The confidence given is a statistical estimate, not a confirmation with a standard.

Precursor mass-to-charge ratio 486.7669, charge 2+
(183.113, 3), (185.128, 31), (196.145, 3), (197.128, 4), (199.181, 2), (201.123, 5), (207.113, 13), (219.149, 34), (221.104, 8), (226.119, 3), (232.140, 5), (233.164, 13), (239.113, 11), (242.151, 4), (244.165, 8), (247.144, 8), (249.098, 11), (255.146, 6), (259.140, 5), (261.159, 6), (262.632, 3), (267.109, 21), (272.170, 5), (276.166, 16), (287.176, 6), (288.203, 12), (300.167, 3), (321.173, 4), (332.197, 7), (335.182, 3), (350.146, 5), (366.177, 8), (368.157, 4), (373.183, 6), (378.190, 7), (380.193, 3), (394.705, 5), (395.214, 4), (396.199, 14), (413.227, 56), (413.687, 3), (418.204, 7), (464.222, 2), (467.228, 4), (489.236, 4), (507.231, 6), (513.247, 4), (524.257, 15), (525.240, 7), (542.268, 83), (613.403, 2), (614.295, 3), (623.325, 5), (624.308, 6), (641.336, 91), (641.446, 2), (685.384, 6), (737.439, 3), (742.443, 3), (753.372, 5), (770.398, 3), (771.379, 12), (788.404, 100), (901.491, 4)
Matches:
1. ALFVEHTR [confident]
PTMs: none | Intensity explained: 81% | Bonds covered: 6 of 7 | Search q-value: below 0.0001 | Order not shown by the fragments: T7-R8
Peak assignments:
| m/z | ion |
|---|---|
| 276.166 | y2 |
| 413.227 | y3 |
| 542.268 | y4 |
| 641.336 | y5 |
| 321.173 | y5++ |
| 788.404 | y6 |
| 394.705 | y6++ |
| 901.491 | y7 |
| 185.128 | b2 |
| 332.197 | b3 |
| 259.140 | y2-NH3 |
| 395.214 | y3-H2O |
| 396.199 | y3-NH3 |
| 524.257 | y4-H2O |
| 525.240 | y4-NH3 |
| 262.632 | y4-H2O++ |
| 623.325 | y5-H2O |
| 624.308 | y5-NH3 |
| 770.398 | y6-H2O |
| 771.379 | y6-NH3 |
| 219.149 | int. FV-CO |
| 221.104 | int. HT-H2O |
| 233.164 | int. LF-CO |
| 239.113 | int. HT |
| 247.144 | int. FV |
| 249.098 | int. EH-H2O |
| 261.159 | int. LF |
| 267.109 | int. EH |
| 350.146 | int. EHT-H2O |
| 366.177 | int. VEH |
| 368.157 | int. EHT |
| 467.228 | int. VEHT |
| 513.247 | int. FVEH |

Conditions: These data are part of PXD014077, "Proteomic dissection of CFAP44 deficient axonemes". Source species: Leishmania mexicana MHOM/GT/2001/U1103. Experimental condition: strain: MHOM/GT/2001/U1103 Cas9 T7; material: flagellar skeletons (axonemes) of promastigotes; genotype: parental (Cas9 T7); extract: detergent- and salt-insoluble flagellar skeleton fraction. Cleavage enzyme: trypsin. For these measurements the instrument was Q Exactive and fragmentation was done by HCD.